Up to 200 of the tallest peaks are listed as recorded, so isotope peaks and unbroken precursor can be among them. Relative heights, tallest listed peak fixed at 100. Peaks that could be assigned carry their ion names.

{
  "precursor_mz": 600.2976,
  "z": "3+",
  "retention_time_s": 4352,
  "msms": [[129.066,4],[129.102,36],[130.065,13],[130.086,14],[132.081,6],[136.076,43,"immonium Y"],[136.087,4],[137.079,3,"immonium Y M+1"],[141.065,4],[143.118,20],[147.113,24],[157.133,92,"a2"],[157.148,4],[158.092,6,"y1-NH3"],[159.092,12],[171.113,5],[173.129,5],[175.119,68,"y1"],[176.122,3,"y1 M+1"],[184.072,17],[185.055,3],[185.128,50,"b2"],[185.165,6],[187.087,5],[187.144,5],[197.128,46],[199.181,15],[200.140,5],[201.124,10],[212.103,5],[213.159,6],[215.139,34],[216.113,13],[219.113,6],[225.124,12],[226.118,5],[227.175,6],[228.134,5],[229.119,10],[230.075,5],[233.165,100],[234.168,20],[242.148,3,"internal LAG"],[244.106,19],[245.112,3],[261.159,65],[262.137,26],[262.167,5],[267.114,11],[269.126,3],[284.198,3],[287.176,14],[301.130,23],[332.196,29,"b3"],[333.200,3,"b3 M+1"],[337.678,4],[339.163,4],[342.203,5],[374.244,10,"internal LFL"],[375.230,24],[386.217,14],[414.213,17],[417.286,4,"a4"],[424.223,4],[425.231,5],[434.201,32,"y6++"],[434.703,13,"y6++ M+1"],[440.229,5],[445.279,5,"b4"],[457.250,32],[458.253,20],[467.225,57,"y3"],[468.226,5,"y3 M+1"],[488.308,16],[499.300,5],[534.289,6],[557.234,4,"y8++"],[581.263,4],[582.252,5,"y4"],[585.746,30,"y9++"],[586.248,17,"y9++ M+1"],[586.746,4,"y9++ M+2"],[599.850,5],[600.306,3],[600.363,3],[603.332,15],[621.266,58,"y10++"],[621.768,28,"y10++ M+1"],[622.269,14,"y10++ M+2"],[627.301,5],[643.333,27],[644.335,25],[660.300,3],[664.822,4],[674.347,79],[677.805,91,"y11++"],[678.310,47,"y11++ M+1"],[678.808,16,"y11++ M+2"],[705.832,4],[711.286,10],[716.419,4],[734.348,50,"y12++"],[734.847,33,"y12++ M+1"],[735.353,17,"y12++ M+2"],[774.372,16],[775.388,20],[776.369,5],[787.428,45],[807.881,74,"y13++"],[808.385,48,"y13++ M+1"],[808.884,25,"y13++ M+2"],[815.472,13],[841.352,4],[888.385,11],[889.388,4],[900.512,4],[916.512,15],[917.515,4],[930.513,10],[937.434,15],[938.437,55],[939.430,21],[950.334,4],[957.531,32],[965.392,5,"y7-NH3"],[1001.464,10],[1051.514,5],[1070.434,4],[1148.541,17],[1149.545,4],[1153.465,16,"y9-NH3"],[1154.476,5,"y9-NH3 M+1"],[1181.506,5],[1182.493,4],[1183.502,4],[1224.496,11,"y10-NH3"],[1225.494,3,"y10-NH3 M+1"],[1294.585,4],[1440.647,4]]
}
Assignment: ALFLLAGMDREDYER
ID confidence: secure
Mods: none | Molecular formula: C79H123N21O25S | Calculated mass: 1797.8720 Da | Error: -0.6 ppm | Intensity explained: 43% | Bonds covered: 10 of 14 | Protein's organism: Dreissena polymorpha | Residues whose order the peaks leave open: A1-L2, M8-D9, R10-E11, Y13-E14

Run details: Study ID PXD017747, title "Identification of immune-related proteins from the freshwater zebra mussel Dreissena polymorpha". The sample originates from Dreissena polymorpha. The protease used was trypsin. MS instrument: Q Exactive HF.